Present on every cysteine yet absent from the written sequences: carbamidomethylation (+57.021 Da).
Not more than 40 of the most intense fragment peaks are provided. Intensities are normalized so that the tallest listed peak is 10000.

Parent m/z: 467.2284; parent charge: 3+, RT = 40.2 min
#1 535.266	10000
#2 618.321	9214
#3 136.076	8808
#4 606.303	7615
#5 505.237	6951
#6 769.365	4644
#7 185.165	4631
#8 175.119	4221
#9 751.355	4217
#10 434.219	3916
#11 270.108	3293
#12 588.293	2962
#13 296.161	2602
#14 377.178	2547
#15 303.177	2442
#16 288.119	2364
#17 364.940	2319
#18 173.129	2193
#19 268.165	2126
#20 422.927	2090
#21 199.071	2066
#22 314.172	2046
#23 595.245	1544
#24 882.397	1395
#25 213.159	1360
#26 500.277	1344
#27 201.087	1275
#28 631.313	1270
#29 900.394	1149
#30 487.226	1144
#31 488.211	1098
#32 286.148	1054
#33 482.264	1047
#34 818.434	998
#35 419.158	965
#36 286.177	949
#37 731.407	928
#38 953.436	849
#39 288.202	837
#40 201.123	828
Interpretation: LVDTAMYATMQR
Chance of being right: 99%
PTMs: none; Molecular formula: C59H98N16O19S2; Precursor error: -0.1 ppm; Intensity explained: 59%; Bond coverage: 7 of 11; Protein: Thyroid peroxidase (TPO, P07202); Residues: 49-60; Organism: Homo sapiens; Observed mass: 1398.663 Da
Annotation: immonium Y = 136.08 | y1 = 175.12 | a2 = 185.17 | b2 = 213.16 | int(DTA-H2O) = 270.11 | y2-NH3 = 286.15 | int(DTA) = 288.12 | y2 = 303.18 | int(DTAM) = 419.16 | y3 = 434.22 | b5-H2O = 482.26 | y4 = 535.27 | y5-H2O = 588.29 | y5 = 606.30 | b6 = 631.31 | y6-H2O = 751.36 | y6 = 769.37 | y7-H2O = 882.40 | y8-H2O = 953.44

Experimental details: Sampled organism(s): Homo sapiens. Protease used: trypsin. These are HCD spectra.